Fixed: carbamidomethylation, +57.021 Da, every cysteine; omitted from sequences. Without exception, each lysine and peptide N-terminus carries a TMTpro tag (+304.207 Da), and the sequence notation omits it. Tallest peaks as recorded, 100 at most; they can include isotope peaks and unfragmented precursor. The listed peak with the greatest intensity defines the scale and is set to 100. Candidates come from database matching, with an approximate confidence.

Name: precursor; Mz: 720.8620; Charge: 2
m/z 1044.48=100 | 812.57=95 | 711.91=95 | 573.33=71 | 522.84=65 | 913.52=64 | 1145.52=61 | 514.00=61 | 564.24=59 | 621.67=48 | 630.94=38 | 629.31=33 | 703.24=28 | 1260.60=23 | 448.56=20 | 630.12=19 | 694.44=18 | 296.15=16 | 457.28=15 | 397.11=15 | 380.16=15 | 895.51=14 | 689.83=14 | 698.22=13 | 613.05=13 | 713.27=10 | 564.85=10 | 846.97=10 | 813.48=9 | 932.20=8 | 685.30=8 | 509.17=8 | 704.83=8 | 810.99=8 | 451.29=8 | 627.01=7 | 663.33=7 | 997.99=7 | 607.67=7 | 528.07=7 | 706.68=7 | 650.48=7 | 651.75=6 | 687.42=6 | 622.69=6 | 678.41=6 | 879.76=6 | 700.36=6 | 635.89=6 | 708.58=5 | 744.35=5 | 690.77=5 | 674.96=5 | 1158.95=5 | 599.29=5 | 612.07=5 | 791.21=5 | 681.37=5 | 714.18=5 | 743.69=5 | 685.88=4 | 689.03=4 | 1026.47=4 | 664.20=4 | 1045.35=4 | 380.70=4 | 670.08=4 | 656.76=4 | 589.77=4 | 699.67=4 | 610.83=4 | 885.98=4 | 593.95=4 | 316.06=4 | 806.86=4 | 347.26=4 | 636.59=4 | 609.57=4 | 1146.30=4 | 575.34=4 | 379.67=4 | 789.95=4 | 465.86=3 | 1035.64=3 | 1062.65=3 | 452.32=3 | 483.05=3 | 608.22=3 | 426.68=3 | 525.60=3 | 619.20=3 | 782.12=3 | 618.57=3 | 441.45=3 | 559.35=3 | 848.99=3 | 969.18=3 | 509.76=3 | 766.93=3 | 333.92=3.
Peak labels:
y2 +NY: 296.15
y3 +T: 397.11
y5 +TM: 629.31
y8 +GFV: 932.20
b2 +GF: 509.17
b4 +GF: 713.27
b5 +V: 812.57
b6 +T: 913.52
b7 +M: 1044.48
b8 +T: 1145.52
y3-NH3: 380.16
b6-H2O: 895.51
b7-H2O: 1026.47
a4: 685.30
prec-H2O^2: 711.91
b4+i: 714.18
b5+i: 813.48
b7+i: 1045.35
Top hit: GFGFVTMTNY
Confidence: 99%
Alternatives: none found
Mods: only the fixed ones
Chemical formula: C61[13C]7H98N12[15N]2O18S
Monoisotopic mass: 1439.7080 Da
Precursor mass error: +1.0 ppm
Share of listed intensity explained: 41%
Backbone bonds with an ion: 6 of 9
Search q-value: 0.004
Cleavage: one end was not made by the enzyme

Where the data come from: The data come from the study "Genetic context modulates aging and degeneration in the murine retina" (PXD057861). Origin (species): Mus musculus. Sample conditions: material: retina; mixed conditions: nine mouse strains at 4, 12 and 18 months, both sexes, plus pooled carrier channel. The sample was digested using trypsin. Which instrument and fragmentation? Orbitrap Eclipse and CID. Low-resolution MS/MS; allow 0.5 m/z on fragment masses.